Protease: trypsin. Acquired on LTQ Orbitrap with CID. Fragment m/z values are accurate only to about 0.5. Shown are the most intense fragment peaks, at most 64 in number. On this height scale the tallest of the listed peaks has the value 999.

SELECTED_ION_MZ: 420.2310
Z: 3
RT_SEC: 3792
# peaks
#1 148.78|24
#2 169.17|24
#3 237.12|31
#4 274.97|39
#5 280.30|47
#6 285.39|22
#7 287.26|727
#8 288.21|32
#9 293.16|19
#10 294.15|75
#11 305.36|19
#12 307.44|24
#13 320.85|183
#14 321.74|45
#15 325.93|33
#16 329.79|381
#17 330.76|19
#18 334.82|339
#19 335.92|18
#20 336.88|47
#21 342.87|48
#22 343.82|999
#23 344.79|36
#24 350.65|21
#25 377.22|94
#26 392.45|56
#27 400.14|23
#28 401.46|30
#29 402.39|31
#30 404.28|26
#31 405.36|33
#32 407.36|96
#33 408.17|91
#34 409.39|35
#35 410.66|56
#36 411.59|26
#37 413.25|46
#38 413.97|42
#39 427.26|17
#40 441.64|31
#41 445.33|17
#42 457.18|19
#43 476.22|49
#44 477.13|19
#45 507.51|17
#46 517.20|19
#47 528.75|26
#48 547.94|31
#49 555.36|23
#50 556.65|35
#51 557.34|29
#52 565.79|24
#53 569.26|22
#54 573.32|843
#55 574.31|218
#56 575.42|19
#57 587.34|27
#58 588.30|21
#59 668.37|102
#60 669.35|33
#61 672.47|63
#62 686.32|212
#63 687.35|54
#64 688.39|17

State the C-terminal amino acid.
Lysine, symbol K.

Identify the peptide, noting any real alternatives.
{"GKHTYVPVTEK": "98%"}

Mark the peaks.
377.22 y3 +TEK, 476.22 y4 +V, 573.32 y5 +P, 287.26 y5++, 672.47 y6 +V, 587.34 b5, 686.32 b6 +V, 343.82 b6++, 668.37 b6-H2O, 334.82 b6-H2O++, 477.13 y4 isotope, 574.31 y5 isotope, 687.35 b6 isotope

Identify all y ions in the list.
y3, y4, y5 and y6.

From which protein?
Aspartic proteinase (KIW84_030721, A0A9D4XQI1, Pisum sativum), residues 252 to 262; it is shared, with other genes numbering 1.

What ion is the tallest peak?
It is b6++ at m/z 343.82: the first 6 residues (GKHTYV), charge 2+.

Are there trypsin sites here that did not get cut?
1 (after K2).